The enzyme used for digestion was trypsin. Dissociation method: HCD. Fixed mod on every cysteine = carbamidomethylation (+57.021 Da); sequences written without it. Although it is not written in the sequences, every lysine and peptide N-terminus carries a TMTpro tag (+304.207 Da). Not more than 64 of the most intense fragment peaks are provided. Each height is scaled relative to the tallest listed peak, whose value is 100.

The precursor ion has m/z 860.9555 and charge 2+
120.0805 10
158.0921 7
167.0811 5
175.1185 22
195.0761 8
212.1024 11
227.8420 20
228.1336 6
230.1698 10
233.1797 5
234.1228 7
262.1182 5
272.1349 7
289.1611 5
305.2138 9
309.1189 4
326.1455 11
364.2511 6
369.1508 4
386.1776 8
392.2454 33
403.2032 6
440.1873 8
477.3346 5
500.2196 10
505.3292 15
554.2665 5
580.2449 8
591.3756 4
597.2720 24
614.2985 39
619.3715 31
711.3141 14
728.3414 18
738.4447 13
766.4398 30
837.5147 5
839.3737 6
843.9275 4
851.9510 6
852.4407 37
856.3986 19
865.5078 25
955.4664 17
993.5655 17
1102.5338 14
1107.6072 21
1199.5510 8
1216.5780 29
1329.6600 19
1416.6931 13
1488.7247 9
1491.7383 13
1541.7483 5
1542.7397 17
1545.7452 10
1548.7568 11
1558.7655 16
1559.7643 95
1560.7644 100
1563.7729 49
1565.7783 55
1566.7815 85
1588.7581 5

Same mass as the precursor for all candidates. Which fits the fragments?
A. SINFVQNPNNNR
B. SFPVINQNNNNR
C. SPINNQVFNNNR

Answer: A

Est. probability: 0.99
Fragment ions: y1 175.1185 | y2 289.1611 | y3 403.2032 | y5 614.2985 | y6 728.3414 | y7 856.3986 | y8 955.4664 | y9 1102.5338 | y10 1216.5780 | y11 1329.6600 | b1 392.2454 | b2 505.3292 | b3 619.3715 | b4 766.4398 | b5 865.5078 | b6 993.5655 | b7 1107.6072 | y1-17 158.0921 | y2-17 272.1349 | y3-17 386.1776 | y4-17 500.2196 | y5-17 597.2720 | y6-17 711.3141 | y7-17 839.3737 | y10-17 1199.5510 | a1 364.2511 | a2 477.3346 | a3 591.3756 | a4 738.4447 | a5 837.5147 | p-18^2 851.9510 | p-17^2 852.4407 | internal-NP 212.1024 | internal-IN 228.1336 | internal-NF-28 234.1228 | internal-NF 262.1182 | internal-NPN 326.1455 | internal-NPNN 440.1873 | imm F 120.0805 | intact tag 305.2138